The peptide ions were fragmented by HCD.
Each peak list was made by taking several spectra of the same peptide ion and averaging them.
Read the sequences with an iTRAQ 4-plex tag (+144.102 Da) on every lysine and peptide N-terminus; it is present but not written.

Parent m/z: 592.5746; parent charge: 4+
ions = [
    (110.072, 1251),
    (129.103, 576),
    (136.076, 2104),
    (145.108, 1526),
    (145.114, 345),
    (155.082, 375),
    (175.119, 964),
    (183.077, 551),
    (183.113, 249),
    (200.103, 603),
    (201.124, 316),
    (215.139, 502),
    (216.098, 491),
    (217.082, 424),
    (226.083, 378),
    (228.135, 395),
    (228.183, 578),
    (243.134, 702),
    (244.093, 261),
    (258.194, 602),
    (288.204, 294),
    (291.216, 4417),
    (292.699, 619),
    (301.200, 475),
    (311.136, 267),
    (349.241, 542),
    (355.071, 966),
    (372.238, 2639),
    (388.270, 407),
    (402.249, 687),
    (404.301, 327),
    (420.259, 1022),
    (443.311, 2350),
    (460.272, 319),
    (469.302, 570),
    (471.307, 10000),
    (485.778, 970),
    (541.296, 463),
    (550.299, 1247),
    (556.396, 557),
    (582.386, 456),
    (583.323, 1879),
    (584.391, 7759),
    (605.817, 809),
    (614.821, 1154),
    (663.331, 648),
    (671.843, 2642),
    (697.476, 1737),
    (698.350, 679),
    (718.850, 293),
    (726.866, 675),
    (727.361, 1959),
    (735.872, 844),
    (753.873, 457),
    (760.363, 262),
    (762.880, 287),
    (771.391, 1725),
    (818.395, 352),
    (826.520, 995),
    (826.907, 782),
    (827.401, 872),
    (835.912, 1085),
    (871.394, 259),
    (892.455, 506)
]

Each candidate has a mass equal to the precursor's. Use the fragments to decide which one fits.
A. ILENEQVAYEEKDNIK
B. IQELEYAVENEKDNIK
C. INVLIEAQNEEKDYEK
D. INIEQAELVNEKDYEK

C, namely INVLIEAQNEEKDYEK. How many b and y ions match? 3 for A, 3 for B, 18 for C and 8 for D.

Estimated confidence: 0.99
Fragment assignments: imm. Y 136.076, tag ion 145.108, AQ internal 200.103, IE-CO internal 215.139, NE-CO internal 216.098, NE-H2O internal 226.083, IE internal 243.134, NE internal 244.093, b_1 258.194, y_1 291.216, b_2 372.238, y_2-H2O 402.249, y_2 420.259, a_3 443.311, b_3 471.307, y_5²⁺ 485.778, y_6-H2O²⁺ 541.296, y_6²⁺ 550.299, a_4 556.396, y_3 583.323, b_4 584.391, y_7-H2O²⁺ 605.817, y_7²⁺ 614.821, y_8-NH3²⁺ 663.331, y_8²⁺ 671.843, b_5 697.476, y_4 698.350, y_9-H2O²⁺ 726.866, y_9-NH3²⁺ 727.361, y_9²⁺ 735.872, y_10-NH3²⁺ 762.880, y_10²⁺ 771.391, b_6 826.520, y_11-H2O²⁺ 826.907, y_11-NH3²⁺ 827.401, y_11²⁺ 835.912, y_12²⁺ 892.455